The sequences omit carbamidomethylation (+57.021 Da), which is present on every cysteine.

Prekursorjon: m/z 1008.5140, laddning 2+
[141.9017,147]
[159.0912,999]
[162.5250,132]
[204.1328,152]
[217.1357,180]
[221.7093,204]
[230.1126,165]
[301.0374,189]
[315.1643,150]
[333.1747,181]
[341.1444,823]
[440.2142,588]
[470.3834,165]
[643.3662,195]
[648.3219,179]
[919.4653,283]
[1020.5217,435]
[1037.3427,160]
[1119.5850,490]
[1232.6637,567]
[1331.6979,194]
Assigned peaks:
159.0912 → immonium W
204.1328 → y2
315.1643 → y3-H2O
333.1747 → y3
341.1444 → int(PDQ)
440.2142 → int(PDQV)
648.3219 → y6
919.4653 → y9
1020.5217 → y10
1119.5850 → y11
1232.6637 → y12
Likeliest peptide: ASWPDQVIVTGTLSDIEGK (0.90)
Formula: C89H142N22O31
Mass error: -3.8 ppm
Share of listed intensity explained: 74%
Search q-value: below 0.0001
Precursor neutral mass: 2015.013 Da
Residues whose order the peaks leave open: A1-V7, G11-L13, S14-I16, G18-K19

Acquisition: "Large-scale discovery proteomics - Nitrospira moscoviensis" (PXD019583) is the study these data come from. Sample species: Nitrospira moscoviensis. Sample conditions: run type: fraction series; strain: M-1; genome: NZ_CP011801.1; material: cells; medium: NOB mineral salts medium with nitrite; setting: membrane bioreactor, steady state; extract: soluble protein fraction, high pH reversed-phase fractionated; fraction: high pH fraction 8. Protease: trypsin. The spectra were recorded on Q Exactive.